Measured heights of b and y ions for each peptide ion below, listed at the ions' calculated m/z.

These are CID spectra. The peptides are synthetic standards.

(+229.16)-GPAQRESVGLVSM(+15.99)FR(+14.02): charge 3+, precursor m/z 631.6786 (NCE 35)
mz 189.135 intens 8 = y1
mz 287.192 intens 9 = b1
mz 335.173 intens 1 = y5++
mz 336.203 intens 15 = y2
mz 370.224 intens 27 = b5++
mz 384.244 intens 1 = b2
mz 391.715 intens 6 = y6++
mz 420.226 intens 3 = y7++
mz 434.746 intens 20 = b6++
mz 455.282 intens 15 = b3
mz 469.760 intens 7 = y8++
mz 478.262 intens 10 = b7++
mz 483.238 intens 6 = y3
mz 513.276 intens 28 = y9++
mz 527.796 intens 10 = b8++
mz 556.307 intens 27 = b9++
mz 570.270 intens 15 = y4
mz 577.797 intens 4 = y10++
mz 583.340 intens 22 = b4
mz 612.849 intens 51 = b10++
mz 655.848 intens 3 = y11++
mz 662.383 intens 49 = b11++
mz 669.339 intens 12 = y5
mz 705.899 intens 25 = b12++
mz 719.877 intens 8 = y12++
mz 739.441 intens 4 = b5
mz 755.396 intens 2 = y13++
mz 779.416 intens 25 = b13++
mz 782.423 intens 6 = y6
mz 803.922 intens 21 = y14++
mz 839.444 intens 43 = y7
mz 852.951 intens 48 = b14++
mz 868.484 intens 100 = b6
mz 938.513 intens 13 = y8
mz 955.516 intens 1 = b7
mz 1025.545 intens 6 = y9
mz 1154.587 intens 7 = y10
mz 1224.690 intens 1 = b10
mz 1323.758 intens 2 = b11

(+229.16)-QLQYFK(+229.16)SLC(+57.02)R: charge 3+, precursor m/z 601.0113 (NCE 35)
mz 175.119 intens 5 = y1
mz 335.150 intens 5 = y2
mz 358.229 intens 47 = b1
mz 446.765 intens 11 = y5++
mz 448.234 intens 11 = y3
mz 471.313 intens 32 = b2
mz 520.300 intens 16 = y6++
mz 535.266 intens 21 = y4
mz 633.884 intens 95 = b6++
mz 665.861 intens 26 = y8++
mz 677.400 intens 74 = b7++
mz 722.403 intens 100 = y9++
mz 733.942 intens 79 = b8++
mz 762.435 intens 26 = b4
mz 813.958 intens 84 = b9++
mz 892.524 intens 5 = y5
mz 909.503 intens 16 = b5
mz 1039.592 intens 5 = y6

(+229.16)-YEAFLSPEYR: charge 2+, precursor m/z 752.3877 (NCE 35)
mz 338.182 intens 100 = y2
mz 393.234 intens 20 = b1
mz 522.276 intens 57 = b2
mz 564.278 intens 19 = y4
mz 593.313 intens 33 = b3
mz 651.310 intens 28 = y5
mz 740.382 intens 41 = b4
mz 764.394 intens 17 = y6
mz 853.466 intens 64 = b5
mz 911.462 intens 30 = y7
mz 940.498 intens 86 = b6
mz 982.499 intens 56 = y8
mz 1037.551 intens 2 = b7
mz 1111.542 intens 37 = y9
mz 1166.593 intens 94 = b8
mz 1329.656 intens 12 = b9

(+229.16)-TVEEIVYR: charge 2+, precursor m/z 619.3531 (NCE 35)
mz 175.119 intens 4 = y1
mz 331.218 intens 12 = b1
mz 338.182 intens 6 = y2
mz 430.286 intens 11 = b2
mz 437.251 intens 5 = y3
mz 550.335 intens 62 = y4
mz 559.329 intens 100 = b3
mz 679.377 intens 31 = y5
mz 688.371 intens 66 = b4
mz 801.456 intens 51 = b5
mz 808.420 intens 18 = y6
mz 900.524 intens 66 = b6
mz 907.488 intens 26 = y7
mz 1063.587 intens 31 = b7

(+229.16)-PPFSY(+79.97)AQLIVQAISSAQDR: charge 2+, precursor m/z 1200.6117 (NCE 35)
mz 418.204 intens 3 = y3
mz 488.246 intens 2 = y9++
mz 489.242 intens 16 = y4
mz 537.781 intens 3 = y10++
mz 571.344 intens 30 = b3
mz 576.274 intens 11 = y5
mz 594.323 intens 1 = y11++
mz 658.376 intens 15 = b4
mz 663.306 intens 59 = y6
mz 714.894 intens 9 = y13++
mz 750.412 intens 4 = y14++
mz 776.390 intens 30 = y7
mz 847.427 intens 77 = y8
mz 901.406 intens 10 = b5
mz 915.443 intens 6 = y16++
mz 972.443 intens 25 = b6
mz 975.485 intens 73 = y9
mz 988.977 intens 7 = y17++
mz 1037.504 intens 12 = y18++
mz 1074.554 intens 100 = y10
mz 1100.502 intens 64 = b7
mz 1187.638 intens 46 = y11
mz 1213.586 intens 52 = b8
mz 1300.722 intens 37 = y12
mz 1326.670 intens 83 = b9
mz 1425.738 intens 70 = b10
mz 1428.781 intens 21 = y13
mz 1499.818 intens 20 = y14
mz 1553.797 intens 59 = b11
mz 1624.834 intens 24 = b12
mz 1737.918 intens 40 = b13
mz 1742.847 intens 9 = y15
mz 1824.950 intens 4 = b14
mz 1829.879 intens 26 = y16
mz 1911.982 intens 4 = b15
mz 1976.948 intens 5 = y17
mz 1983.019 intens 3 = b16

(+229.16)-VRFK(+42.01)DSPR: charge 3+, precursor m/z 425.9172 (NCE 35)
mz 175.119 intens 7 = y1
mz 243.174 intens 5 = b2++
mz 272.172 intens 4 = y2
mz 316.708 intens 1 = b3++
mz 322.672 intens 3 = y5++
mz 329.239 intens 5 = b1
mz 359.204 intens 38 = y3
mz 396.206 intens 2 = y6++
mz 401.760 intens 8 = b4++
mz 459.274 intens 100 = b5++
mz 474.231 intens 16 = y4
mz 502.790 intens 18 = b6++
mz 551.316 intens 6 = b7++
mz 632.408 intens 11 = b3
mz 644.336 intens 2 = y5
mz 791.405 intens 2 = y6

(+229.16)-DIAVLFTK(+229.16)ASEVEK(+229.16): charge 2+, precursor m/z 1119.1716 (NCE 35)
mz 345.197 intens 16 = b1
mz 376.276 intens 21 = y1
mz 458.281 intens 19 = b2
mz 505.318 intens 14 = y2
mz 529.318 intens 48 = b3
mz 604.387 intens 19 = y3
mz 628.387 intens 48 = b4
mz 673.926 intens 3 = b8++
mz 675.406 intens 5 = y8++
mz 709.445 intens 3 = b9++
mz 733.429 intens 9 = y4
mz 741.471 intens 42 = b5
mz 748.940 intens 13 = y9++
mz 752.961 intens 4 = b10++
mz 805.482 intens 13 = y10++
mz 817.482 intens 9 = b11++
mz 820.461 intens 26 = y5
mz 855.016 intens 7 = y11++
mz 867.016 intens 6 = b12++
mz 888.539 intens 22 = b6
mz 890.535 intens 11 = y12++
mz 891.498 intens 44 = y6
mz 931.537 intens 19 = b13++
mz 947.077 intens 100 = y13++
mz 989.587 intens 8 = b7
mz 1248.756 intens 24 = y7
mz 1346.845 intens 19 = b8
mz 1349.804 intens 37 = y8
mz 1417.882 intens 18 = b9
mz 1496.872 intens 44 = y9
mz 1504.914 intens 6 = b10
mz 1609.957 intens 35 = y10
mz 1633.957 intens 18 = b11
mz 1709.025 intens 10 = y11
mz 1733.025 intens 9 = b12
mz 1780.062 intens 10 = y12
mz 1862.068 intens 17 = b13
mz 1893.146 intens 6 = y13

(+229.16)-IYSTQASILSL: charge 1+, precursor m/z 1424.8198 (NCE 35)
mz 506.318 intens 21 = b2
mz 593.350 intens 21 = b3
mz 694.397 intens 21 = b4
mz 822.456 intens 58 = b5
mz 893.493 intens 89 = b6
mz 980.525 intens 100 = b7
mz 1093.609 intens 68 = b8
mz 1206.693 intens 100 = b9
mz 1293.725 intens 32 = b10